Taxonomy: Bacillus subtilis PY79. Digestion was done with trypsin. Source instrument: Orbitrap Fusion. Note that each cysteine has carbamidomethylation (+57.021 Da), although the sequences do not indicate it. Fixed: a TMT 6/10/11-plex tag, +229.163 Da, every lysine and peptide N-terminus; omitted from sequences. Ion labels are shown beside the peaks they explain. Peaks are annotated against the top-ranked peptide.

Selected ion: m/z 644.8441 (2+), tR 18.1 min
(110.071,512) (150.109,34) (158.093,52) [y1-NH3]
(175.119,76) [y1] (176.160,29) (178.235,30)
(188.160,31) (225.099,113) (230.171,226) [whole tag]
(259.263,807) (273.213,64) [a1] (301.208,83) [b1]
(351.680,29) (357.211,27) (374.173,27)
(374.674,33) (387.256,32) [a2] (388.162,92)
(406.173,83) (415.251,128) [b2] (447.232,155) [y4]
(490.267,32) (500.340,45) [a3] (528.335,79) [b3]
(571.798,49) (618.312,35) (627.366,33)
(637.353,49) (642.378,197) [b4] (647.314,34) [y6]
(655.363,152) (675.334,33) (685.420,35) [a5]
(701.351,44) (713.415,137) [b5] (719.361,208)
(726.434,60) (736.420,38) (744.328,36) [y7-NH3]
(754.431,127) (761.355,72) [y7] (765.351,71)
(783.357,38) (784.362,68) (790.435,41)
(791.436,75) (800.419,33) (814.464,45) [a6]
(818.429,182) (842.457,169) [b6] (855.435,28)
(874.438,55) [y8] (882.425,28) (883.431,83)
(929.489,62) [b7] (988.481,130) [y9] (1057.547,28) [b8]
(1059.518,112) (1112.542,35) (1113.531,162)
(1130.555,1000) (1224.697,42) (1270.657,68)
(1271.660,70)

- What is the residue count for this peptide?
  Residue count: 10.

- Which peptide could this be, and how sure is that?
  ANLNAESQGR
Estimated confidence: almost certain, 99%

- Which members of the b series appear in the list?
  b1, b2, b3, b4, b5, b6, b7 and b8.